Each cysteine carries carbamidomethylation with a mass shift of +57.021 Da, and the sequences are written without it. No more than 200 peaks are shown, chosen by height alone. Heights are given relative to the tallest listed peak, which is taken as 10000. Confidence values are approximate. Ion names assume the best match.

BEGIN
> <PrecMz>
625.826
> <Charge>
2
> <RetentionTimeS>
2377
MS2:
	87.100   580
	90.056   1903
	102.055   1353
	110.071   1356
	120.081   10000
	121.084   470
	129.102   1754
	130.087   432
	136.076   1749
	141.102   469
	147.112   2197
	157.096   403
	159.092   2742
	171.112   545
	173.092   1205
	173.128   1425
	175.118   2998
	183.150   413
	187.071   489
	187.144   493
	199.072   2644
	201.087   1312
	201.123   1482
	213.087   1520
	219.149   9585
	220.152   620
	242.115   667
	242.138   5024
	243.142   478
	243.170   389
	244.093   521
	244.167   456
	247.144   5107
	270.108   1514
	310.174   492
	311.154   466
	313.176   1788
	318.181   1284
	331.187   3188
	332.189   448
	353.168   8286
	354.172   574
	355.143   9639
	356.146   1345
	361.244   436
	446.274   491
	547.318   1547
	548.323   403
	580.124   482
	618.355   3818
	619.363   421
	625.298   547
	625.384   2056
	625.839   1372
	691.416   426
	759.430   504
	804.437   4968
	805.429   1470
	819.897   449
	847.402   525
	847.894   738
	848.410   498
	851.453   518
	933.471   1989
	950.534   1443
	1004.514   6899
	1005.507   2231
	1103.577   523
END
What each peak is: 102.055 -> immonium E, 120.081 -> immonium F, 121.084 -> immonium F M+1, 159.092 -> immonium W, 171.112 -> internal VA, 173.092 -> internal AT, 175.118 -> y1, 201.087 -> internal AE, 219.149 -> a2, 220.152 -> a2 M+1, 247.144 -> b2, 318.181 -> b3, 446.274 -> y4, 547.318 -> y5, 548.323 -> y5 M+1, 618.355 -> y6, 619.363 -> y6 M+1, 804.437 -> y7, 933.471 -> y8, 1004.514 -> y9, 1103.577 -> y10
Proposed peptides:
1. FVAEWATTAVR [0.90]
PTMs: none
Calculated mass: 1249.6455 Da
Intensity explained: 46%
Bond coverage: 8 of 10
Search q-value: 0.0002
Source protein: OmpA domain protein (MXAN_4254, Q1D4J4)
Residues: 214-224
Precursor neutral mass: 1249.637 Da
Order not shown by the fragments: T8-V10

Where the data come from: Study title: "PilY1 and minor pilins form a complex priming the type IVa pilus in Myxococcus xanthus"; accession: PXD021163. Organism of origin: Myxococcus xanthus DK 1622. Sample conditions: strain: DK1622 derivative. The enzyme used for digestion was trypsin. Tandem mass spectra were obtained on Q Exactive.